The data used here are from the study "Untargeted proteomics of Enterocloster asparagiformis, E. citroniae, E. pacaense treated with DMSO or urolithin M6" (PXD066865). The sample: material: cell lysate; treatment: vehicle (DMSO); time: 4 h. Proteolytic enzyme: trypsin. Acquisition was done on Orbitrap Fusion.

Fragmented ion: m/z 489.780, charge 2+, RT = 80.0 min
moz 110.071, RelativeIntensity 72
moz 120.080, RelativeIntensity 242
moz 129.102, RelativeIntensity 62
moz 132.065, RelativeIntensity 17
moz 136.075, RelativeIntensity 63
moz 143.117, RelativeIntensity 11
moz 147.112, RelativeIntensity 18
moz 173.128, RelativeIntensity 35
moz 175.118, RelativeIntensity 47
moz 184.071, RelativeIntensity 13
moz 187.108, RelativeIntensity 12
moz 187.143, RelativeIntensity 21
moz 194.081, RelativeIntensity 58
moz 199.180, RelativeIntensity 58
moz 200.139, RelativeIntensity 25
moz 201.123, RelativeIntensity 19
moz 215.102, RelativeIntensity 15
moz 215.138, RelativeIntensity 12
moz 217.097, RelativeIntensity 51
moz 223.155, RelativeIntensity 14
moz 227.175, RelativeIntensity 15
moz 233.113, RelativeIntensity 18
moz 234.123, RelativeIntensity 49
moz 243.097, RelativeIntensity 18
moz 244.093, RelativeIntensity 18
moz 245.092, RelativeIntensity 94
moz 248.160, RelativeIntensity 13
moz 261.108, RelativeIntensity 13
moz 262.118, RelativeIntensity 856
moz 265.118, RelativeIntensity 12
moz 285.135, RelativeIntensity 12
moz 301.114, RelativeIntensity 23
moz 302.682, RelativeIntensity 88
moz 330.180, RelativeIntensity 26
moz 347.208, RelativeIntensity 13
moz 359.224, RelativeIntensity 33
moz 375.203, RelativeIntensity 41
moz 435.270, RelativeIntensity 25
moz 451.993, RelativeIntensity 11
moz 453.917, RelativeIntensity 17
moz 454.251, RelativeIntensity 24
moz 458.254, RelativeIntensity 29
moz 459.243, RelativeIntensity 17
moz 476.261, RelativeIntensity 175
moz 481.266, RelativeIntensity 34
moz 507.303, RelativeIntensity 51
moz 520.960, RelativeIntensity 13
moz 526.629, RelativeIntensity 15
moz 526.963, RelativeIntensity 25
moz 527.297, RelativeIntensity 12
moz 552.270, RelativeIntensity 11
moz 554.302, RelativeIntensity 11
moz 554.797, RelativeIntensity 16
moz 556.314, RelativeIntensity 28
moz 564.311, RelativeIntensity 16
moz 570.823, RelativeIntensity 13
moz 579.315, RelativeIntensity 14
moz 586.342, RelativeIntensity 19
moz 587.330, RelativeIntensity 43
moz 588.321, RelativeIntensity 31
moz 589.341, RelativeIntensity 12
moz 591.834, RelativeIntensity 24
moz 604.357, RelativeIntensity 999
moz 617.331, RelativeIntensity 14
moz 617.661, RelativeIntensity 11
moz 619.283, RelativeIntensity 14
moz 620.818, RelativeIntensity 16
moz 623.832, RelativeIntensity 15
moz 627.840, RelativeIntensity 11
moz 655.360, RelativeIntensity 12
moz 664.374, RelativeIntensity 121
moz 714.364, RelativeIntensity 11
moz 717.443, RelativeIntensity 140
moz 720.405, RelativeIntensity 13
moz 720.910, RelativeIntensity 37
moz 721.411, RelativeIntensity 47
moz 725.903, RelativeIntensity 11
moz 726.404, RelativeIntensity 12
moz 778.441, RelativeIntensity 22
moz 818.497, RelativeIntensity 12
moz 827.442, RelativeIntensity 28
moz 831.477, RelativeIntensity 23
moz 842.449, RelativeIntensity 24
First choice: FNIPGFRK
Confidence in the match: 0.99
Other candidates: none
Mods: none
Theoretical neutral mass: 977.5447 Da
Bond coverage: 5 of 7
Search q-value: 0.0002
Precursor neutral mass: 977.545 Da
Order not shown by the fragments: G5-R7
Ions assigned:
120.080  immonium F
129.102  y1-H2O
147.112  y1
234.123  a2
245.092  b2-NH3
262.118  b2
302.682  y5^2+
347.208  a3
359.224  y6^2+
375.203  b3
458.254  internal PGFR
481.266  prec-NH3^2+
507.303  y4
587.330  y5-NH3
604.357  y5
717.443  y6
831.477  y7